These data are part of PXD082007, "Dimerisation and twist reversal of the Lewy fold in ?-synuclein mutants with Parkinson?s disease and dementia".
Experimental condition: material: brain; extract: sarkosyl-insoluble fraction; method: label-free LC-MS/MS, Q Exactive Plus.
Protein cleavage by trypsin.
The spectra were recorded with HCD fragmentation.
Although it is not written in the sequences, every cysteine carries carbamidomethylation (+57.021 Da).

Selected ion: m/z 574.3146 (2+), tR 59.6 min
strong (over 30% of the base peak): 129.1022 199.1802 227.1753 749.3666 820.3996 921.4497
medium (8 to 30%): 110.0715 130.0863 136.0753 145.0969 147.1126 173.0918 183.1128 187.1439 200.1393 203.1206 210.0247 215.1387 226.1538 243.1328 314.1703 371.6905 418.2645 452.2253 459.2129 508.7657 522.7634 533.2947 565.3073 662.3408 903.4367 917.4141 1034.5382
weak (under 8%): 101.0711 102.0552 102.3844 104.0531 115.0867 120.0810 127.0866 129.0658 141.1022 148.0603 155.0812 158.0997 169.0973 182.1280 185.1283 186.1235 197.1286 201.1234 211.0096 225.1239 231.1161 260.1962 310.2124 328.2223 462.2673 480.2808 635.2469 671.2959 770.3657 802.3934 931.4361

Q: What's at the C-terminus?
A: That is lysine (K).

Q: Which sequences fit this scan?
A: LLTASEDGTLK, secure

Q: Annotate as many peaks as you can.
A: 102.0552 (E immonium), 129.1022 (y1-H2O), 130.0863 (y1-NH3), 145.0969 (int. TA-CO), 147.1126 (y1), 155.0812 (int. TA-H2O), 173.0918 (int. TA), 187.1439 (int. LT-CO), 197.1286 (int. LT-H2O), 199.1802 (a2), 215.1387 (int. LT), 227.1753 (b2), 260.1962 (y2), 310.2124 (b3-H2O), 328.2223 (b3), 418.2645 (y4), 452.2253 (y9-H2O 2+), 508.7657 (y10-H2O 2+), 533.2947 (y5), 565.3073 (p-H2O 2+), 662.3408 (y6), 749.3666 (y7), 802.3934 (y8-H2O), 820.3996 (y8), 903.4367 (y9-H2O), 921.4497 (y9), 1034.5382 (y10)

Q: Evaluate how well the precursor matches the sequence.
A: The error is +1.2 ppm relative to the theoretical m/z of 574.3139.